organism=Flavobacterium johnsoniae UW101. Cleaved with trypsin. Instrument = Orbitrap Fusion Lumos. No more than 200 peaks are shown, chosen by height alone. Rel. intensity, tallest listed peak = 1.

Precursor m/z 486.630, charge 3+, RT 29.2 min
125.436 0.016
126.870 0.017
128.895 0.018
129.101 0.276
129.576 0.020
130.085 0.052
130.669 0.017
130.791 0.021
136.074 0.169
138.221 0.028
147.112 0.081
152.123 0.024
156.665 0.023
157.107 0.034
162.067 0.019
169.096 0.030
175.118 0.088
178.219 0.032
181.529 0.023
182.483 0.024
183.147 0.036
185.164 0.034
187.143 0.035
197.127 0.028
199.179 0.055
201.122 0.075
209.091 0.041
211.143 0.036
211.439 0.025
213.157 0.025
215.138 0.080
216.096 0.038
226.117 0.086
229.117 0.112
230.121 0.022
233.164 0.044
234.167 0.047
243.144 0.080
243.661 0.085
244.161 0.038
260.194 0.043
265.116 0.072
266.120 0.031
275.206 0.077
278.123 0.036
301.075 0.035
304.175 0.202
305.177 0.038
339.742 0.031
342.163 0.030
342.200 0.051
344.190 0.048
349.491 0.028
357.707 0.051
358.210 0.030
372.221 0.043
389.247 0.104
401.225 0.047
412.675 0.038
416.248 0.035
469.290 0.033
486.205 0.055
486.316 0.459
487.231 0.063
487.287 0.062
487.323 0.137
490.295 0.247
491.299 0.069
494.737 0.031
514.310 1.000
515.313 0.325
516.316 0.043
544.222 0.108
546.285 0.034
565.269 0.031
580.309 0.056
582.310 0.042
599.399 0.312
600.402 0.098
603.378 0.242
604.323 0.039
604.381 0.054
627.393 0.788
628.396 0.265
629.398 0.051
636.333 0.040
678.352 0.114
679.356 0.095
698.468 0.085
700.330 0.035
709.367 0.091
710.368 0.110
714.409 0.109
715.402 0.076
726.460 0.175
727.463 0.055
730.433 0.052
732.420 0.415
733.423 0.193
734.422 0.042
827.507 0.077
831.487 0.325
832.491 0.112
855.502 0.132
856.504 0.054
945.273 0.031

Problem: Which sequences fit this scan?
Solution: RFPIIVEITNKK
Conf.: 0.99

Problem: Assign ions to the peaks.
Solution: y1 at 147.11 | y2 at 275.21 | y3 at 389.25 | y4 at 490.30 | y5 at 603.38 | y6 at 732.42 | y7 at 831.49 | y7(2+) at 416.25 | b2 at 304.18 | b3 at 401.23 | b4 at 514.31 | b5 at 627.39 | b6 at 726.46 | b7 at 855.50 | y1-H2O at 129.10 | y1-NH3 at 130.09 | y3-NH3 at 372.22 | y6-H2O at 714.41 | y6-H2O(2+) at 357.71 | a4 at 486.32 | a5 at 599.40 | a6 at 698.47 | a7 at 827.51 | int. PI-CO at 183.15 | int. IV-CO at 185.16 | int. IT-CO at 187.14 | int. IT-H2O at 197.13 | int. VE-CO at 201.12 | int. PI at 211.14 | int. IV at 213.16 | int. IT at 215.14 | int. TN at 216.10 | int. VE at 229.12 | int. NK at 243.14 | int. IVE at 342.20 | int. TNK at 344.19 | int. FPI at 358.21 | int. VE M+1 at 230.12 | b2 M+1 at 305.18 | a4 M+1 at 487.32 | y4 M+1 at 491.30 | b4 M+1 at 515.31 | b4 M+2 at 516.32 | a5 M+1 at 600.40 | y5 M+1 at 604.38 | b5 M+1 at 628.40 | b5 M+2 at 629.40 | b6 M+1 at 727.46 | y6 M+1 at 733.42 | y6 M+2 at 734.42 | y7 M+1 at 832.49 | b7 M+1 at 856.50